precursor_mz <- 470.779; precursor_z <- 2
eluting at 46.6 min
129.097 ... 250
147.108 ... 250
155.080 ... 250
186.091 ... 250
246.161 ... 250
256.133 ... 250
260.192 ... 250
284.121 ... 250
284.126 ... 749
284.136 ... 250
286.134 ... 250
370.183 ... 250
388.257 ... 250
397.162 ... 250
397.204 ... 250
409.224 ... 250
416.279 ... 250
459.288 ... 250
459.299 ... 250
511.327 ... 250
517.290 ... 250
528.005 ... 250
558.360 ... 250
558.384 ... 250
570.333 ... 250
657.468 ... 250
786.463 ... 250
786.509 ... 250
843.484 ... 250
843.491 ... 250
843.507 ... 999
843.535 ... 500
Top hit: PGEVVAQIK
Match probability: 99%
Mods: none | Chemical formula: C42H73N11O13 | Intensity explained: 29% | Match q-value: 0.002 | Taxon: Chlamydomonas reinhardtii | Residues whose order the peaks leave open: I8-K9
Ions assigned:
284.126 → b3
155.080 → b2
256.133 → a3
260.192 → y2
388.257 → y3
459.288 → y4
558.360 → y5
786.463 → y7
843.491 → y8

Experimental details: Taxon: Chlamydomonas reinhardtii. Protein cleavage by trypsin. Data acquired on TripleTOF 5600.